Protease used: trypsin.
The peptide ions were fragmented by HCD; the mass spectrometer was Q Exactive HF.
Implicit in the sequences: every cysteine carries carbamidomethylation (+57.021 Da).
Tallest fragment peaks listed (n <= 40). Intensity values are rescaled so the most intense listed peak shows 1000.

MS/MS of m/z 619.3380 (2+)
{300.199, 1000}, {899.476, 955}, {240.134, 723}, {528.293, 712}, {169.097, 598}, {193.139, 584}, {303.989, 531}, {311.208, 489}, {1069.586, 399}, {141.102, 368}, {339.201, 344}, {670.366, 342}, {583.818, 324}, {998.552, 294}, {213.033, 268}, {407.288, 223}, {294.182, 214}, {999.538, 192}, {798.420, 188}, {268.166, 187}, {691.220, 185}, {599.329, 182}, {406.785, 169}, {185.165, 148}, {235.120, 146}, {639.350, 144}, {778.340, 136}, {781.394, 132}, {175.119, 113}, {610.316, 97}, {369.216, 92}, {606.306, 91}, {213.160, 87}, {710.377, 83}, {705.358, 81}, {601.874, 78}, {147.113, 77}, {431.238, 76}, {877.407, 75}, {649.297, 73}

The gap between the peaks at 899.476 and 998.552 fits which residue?
The residue matching the gap of 99.076 is valine (V), residue mass 99.068.

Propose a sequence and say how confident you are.
* APAVTQAAPHFK [99%]

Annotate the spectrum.
147.113 = y1 +K; 294.182 = y2 +F; 431.238 = y3 +H; 528.293 = y4 +P; 599.329 = y5 +A; 670.366 = y6 +A; 798.420 = y7 +Q; 899.476 = y8 +T; 998.552 = y9 +V; 1069.586 = y10 +A; 583.818 = y11^2 +P; 169.097 = b2 +AP; 240.134 = b3 +A; 339.201 = b4 +V; 639.350 = b7 +TQA; 710.377 = b8 +A; 781.394 = y7-NH3; 141.102 = a2; 311.208 = a4; 235.120 = PH internal; 268.166 = PAV internal; 369.216 = PAVT internal

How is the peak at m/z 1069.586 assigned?
m/z 1069.586 is assigned as y10, that is, the last 10 residues (AVTQAAPHFK), charge 1+.

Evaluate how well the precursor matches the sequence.
From the calculated m/z, 619.3380, an error of 0.0 ppm follows.